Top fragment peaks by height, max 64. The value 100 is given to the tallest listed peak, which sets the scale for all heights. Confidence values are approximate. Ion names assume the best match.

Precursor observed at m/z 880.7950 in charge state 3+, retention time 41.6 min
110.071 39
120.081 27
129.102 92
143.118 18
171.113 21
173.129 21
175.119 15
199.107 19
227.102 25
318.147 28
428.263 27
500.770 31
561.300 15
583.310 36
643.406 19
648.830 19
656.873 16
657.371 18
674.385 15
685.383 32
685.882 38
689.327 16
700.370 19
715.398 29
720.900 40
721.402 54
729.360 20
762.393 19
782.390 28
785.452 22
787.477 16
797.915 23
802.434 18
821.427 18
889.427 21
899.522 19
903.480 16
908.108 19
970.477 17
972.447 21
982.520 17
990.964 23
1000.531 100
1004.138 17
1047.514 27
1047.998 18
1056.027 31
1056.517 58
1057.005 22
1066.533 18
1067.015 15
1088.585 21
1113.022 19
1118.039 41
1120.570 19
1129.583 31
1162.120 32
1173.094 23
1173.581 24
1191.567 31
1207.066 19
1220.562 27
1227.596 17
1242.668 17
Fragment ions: y7 (715.398), y8 (802.434), y9 (903.480), y10 (1000.531), y10(2+) (500.770), y11 (1129.583), y12 (1242.668), y21(2+) (1088.585), y22(2+) (1162.120), b2 (171.113), b3 (318.147), y1-18 (129.102), y10-18 (982.520), a2 (143.118), H immonium (110.071), F immonium (120.081)
Top hit: VAM(ox)FDVAGVHIELLEPTSPESAIAK, probability 90%
Modifications: oxidation on M3; Chemical formula: C118H190N28O38S; Precursor error: +4.4 ppm; Intensity explained: 32%; Organism: Akkermansia muciniphila; Observed mass: 2639.363 Da; Order not fixed by the main ion series: V1-A2, D5-L13, P19-K25

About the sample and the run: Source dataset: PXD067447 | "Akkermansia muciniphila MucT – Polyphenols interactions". Species of origin: Akkermansia muciniphila ATCC BAA-835. Experimental condition: strain: MucT (ATCC BAA-835); material: cells; medium: basal medium; treatment: vehicle control; time: 21 h. The digesting enzyme was trypsin. MS instrument: Orbitrap Exploris 480 | fragmentation: HCD.